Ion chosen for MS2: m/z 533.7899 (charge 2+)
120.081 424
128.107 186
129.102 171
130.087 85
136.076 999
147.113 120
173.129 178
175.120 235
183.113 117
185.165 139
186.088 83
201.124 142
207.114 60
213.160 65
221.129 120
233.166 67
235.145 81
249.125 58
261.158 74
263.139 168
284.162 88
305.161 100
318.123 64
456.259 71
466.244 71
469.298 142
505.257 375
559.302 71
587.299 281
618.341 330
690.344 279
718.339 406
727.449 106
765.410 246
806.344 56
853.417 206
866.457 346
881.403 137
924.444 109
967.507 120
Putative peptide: VTTFLGIC[Carbamidomethyl]R [near certain]
Modified residues: carbamidomethylation on C8
Elemental formula: C47H79N13O13S
Calculated mass: 1065.5641 Da
Precursor mass error: +1.1 ppm
Intensity explained: 37%
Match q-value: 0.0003
Neutral mass: 1065.565 Da
Assignments: 120.08 -> imm(F), 173.13 -> a2, 175.12 -> y1, 183.11 -> b2-H2O, 201.12 -> b2, 284.16 -> b3-H2O, 318.12 -> y2-NH3, 505.26 -> y4, 618.34 -> y5, 765.41 -> y6, 866.46 -> y7, 967.51 -> y8

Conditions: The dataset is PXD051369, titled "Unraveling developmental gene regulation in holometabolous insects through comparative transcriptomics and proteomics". Sampled organism(s): Bombyx mori. Experimental condition: material: whole animal; time: pupa, day 3 post-pupation; stage: pupa. Cleavage enzyme: trypsin. The fragmentation method was HCD, and the measurements were made on Orbitrap Exploris 480.